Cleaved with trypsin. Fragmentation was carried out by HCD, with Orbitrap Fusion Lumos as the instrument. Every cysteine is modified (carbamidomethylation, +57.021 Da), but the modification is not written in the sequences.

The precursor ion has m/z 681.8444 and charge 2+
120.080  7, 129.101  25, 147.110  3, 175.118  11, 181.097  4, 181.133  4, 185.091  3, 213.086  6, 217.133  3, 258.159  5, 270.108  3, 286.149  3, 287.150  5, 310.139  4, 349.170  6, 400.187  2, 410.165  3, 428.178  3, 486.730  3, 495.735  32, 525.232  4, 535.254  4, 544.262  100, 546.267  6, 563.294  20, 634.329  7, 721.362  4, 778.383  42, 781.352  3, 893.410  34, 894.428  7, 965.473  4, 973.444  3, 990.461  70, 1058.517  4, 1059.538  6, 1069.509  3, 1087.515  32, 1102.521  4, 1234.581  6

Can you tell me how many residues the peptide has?
13 residues.

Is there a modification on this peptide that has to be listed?
No modification to report.

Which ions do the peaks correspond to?
175.12 -> y1, 563.29 -> y5, 634.33 -> y6, 721.36 -> y7, 778.38 -> y8, 893.41 -> y9, 990.46 -> y10, 495.74 -> y10++, 1087.52 -> y11, 544.26 -> y11++, 1234.58 -> y12, 286.15 -> y3-NH3, 546.27 -> y5-NH3, 973.44 -> y10-NH3, 486.73 -> y10-H2O++, 1069.51 -> y11-H2O, 535.25 -> y11-H2O++, 258.16 -> b2-H2O, 185.09 -> PD-CO internal, 213.09 -> PD internal, 270.11 -> PDG internal, 310.14 -> PPD internal, 428.18 -> PDGSA internal, 525.23 -> PPDGSA internal, 120.08 -> imm F

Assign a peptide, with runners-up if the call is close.
KFPPDGSAPYGAR - very strong

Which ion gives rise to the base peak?
Peak at m/z 544.262, assigned y11++: the last 11 residues (PPDGSAPYGAR), charge 2+.

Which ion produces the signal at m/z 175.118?
Peak at m/z 175.118, assigned y1: the last residue (R), charge 1+.

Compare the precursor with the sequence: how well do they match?
Calculated m/z: 681.8437; error: +1.1 ppm.